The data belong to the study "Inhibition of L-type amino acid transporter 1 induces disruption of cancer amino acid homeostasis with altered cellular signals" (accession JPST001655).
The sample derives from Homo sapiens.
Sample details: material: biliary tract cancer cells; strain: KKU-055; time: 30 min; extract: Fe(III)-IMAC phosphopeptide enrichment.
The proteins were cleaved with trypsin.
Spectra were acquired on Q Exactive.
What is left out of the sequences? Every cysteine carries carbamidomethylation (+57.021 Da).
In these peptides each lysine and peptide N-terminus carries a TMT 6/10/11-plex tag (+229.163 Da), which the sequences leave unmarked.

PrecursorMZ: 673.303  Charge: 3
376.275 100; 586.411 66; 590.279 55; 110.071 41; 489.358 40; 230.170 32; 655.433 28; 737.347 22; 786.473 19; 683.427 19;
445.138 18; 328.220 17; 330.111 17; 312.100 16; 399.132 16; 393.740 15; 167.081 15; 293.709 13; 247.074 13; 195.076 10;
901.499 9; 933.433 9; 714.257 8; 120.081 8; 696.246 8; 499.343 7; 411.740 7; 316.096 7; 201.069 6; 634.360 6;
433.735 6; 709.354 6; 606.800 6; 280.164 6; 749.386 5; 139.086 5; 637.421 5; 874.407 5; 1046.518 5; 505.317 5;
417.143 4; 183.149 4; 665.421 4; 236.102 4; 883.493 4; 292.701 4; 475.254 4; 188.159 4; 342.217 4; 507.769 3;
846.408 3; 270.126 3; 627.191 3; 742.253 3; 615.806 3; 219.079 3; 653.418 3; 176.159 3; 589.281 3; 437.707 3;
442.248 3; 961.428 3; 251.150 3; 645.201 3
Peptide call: MNDFHIS[Phospho]DDEEK (firm, 99%)
PTMs: phosphorylation on S7 | Elemental formula: C77[13C]8H131N18[15N]2O32PS | Intensity explained: 40% | Species: Homo sapiens | Neutral mass: 2016.887 Da
Peaks accounted for:
376.275 100 <y1>; 586.411 66 <?>; 590.279 55 <b3>; 110.071 41 <H immonium>; 489.358 40 <?>; 230.170 32 <intact tag>; 655.433 28 <?>; 737.347 22 <b4>; 786.473 19 <?>; 683.427 19 <?>;
445.138 18 <?>; 328.220 17 <?>; 330.111 17 <?>; 312.100 16 <?>; 399.132 16 <?>; 393.740 15 <?>; 167.081 15 <?>; 293.709 13 <?>; 247.074 13 <?>; 195.076 10 <?>;
901.499 9 <?>; 933.433 9 <y6-H3PO4>; 714.257 8 <?>; 120.081 8 <F immonium>; 696.246 8 <?>; 499.343 7 <?>; 411.740 7 <?>; 316.096 7 <?>; 201.069 6 <?>; 634.360 6 <y3>;
433.735 6 <?>; 709.354 6 <a4>; 606.800 6 <?>; 280.164 6 <?>; 749.386 5 <y4>; 139.086 5 <?>; 637.421 5 <?>; 874.407 5 <b5>; 1046.518 5 <y7-H3PO4>; 505.317 5 <y2>;
417.143 4 <?>; 183.149 4 <?>; 665.421 4 <?>; 236.102 4 <?>; 883.493 4 <?>; 292.701 4 <?>; 475.254 4 <b2>; 188.159 4 <?>; 342.217 4 <?>; 507.769 3 <?>;
846.408 3 <y5-H2O>; 270.126 3 <?>; 627.191 3 <?>; 742.253 3 <?>; 615.806 3 <?>; 219.079 3 <?>; 653.418 3 <?>; 176.159 3 <?>; 589.281 3 <?>; 437.707 3 <b5++>;
442.248 3 <?>; 961.428 3 <?>; 251.150 3 <?>; 645.201 3 <?>